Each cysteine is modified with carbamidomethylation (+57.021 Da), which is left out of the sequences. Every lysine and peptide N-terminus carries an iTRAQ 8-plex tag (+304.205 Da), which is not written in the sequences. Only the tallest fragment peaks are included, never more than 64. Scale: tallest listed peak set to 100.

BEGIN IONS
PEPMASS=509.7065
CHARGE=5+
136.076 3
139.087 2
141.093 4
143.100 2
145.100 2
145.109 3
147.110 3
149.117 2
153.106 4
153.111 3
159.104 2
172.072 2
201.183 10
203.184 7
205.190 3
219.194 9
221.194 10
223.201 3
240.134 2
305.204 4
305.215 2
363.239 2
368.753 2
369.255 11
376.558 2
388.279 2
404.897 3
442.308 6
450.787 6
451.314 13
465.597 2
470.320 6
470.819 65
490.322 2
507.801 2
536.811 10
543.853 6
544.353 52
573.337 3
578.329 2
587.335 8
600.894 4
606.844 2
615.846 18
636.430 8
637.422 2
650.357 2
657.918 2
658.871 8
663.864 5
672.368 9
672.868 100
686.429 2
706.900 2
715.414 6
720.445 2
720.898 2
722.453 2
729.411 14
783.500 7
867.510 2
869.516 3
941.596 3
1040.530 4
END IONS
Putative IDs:
1. KYDGTGNIFGKK [almost certain, 99%]
PTMs: only the fixed ones
Neutral mass: 2543.496 Da
Order not fixed by the main ion series: D3-G4
Fragment annotation:
* 136.076 = immonium Y
* 172.072 = internal-GN
* 305.215 = tag ion
* 363.239 = y4^3
* 369.255 = b1^2
* 442.308 = y2^2
* 450.787 = b2^2
* 451.314 = y1
* 470.819 = y3^2
* 490.322 = internal-GK
* 536.811 = b4^2
* 544.353 = y4^2
* 578.329 = b5-H2O^2
* 587.335 = b5^2
* 600.894 = y5^2
* 606.844 = b6-H2O^2
* 615.846 = b6^2
* 657.918 = y6^2
* 663.864 = b7-H2O^2
* 672.868 = b7^2
* 686.429 = y7^2
* 720.898 = b8-NH3^2
* 729.411 = b8^2

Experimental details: Sample: Phaeodactylum tricornutum. Conditions of this sample: material: cells; fraction: fraction 3. The instrument in this experiment was LTQ Orbitrap Velos.